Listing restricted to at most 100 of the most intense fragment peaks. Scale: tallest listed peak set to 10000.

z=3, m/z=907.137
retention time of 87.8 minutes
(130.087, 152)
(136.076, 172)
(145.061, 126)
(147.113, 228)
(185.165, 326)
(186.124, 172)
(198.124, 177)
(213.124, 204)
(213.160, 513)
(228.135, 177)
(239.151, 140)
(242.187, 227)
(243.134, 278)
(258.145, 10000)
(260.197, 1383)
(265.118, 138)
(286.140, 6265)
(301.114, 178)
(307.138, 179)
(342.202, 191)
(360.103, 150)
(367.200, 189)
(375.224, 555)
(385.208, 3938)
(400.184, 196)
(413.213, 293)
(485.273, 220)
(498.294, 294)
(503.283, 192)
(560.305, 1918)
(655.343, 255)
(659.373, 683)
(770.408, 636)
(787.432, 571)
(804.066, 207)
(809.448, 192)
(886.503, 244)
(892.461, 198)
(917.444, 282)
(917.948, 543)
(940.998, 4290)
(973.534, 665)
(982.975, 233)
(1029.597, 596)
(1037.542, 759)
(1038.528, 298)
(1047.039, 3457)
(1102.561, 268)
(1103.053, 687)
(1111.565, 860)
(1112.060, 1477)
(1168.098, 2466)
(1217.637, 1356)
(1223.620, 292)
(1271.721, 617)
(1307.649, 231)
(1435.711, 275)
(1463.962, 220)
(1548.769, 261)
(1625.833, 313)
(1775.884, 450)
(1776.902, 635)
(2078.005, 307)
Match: (cam)-DLVIEPDVRPAFSSYSVQVGQDLK
Confidence in the match: 70%
Lower-ranked matches: none
Measured neutral mass: 2718.389 Da
What each peak is: 130.09 = y(1)-NH3, 136.08 = Y immonium, 145.06 = a(1), 147.11 = y(1), 185.17 = internal LV-CO, 213.16 = internal LV, 228.14 = internal VQ, 242.19 = y(2)-H2O, 243.13 = internal IE, 258.15 = a(2), 260.20 = y(2), 286.14 = b(2), 301.11 = internal GQD, 342.20 = internal VIE, 367.20 = b(3)-H2O, 375.22 = y(3), 385.21 = b(3), 400.18 = internal VGQD, 413.21 = internal QVGQ, 485.27 = y(4)-H2O, 498.29 = b(4), 503.28 = y(4), 560.31 = y(5), 659.37 = y(6), 770.41 = y(7)-NH3, 787.43 = y(7), 886.50 = y(8), 941.00 = y(17)^2+, 973.53 = y(9), 1038.53 = y(19)-NH3^2+, 1047.04 = y(19)^2+, 1102.56 = y(20)-H2O^2+, 1103.05 = y(20)-NH3^2+, 1111.57 = y(20)^2+, 1112.06 = y(20)^2+ isotope, 1168.10 = y(21)^2+, 1217.64 = y(22)^2+, 1223.62 = y(11), 1625.83 = y(15)

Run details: Sample: Mus musculus. Conditions of this sample: material: soleus muscle fiber sarcoplasm, laser-microdissected; extract: tryptic digest. Digestion of the proteins employed trypsin. Instrument = Q Exactive.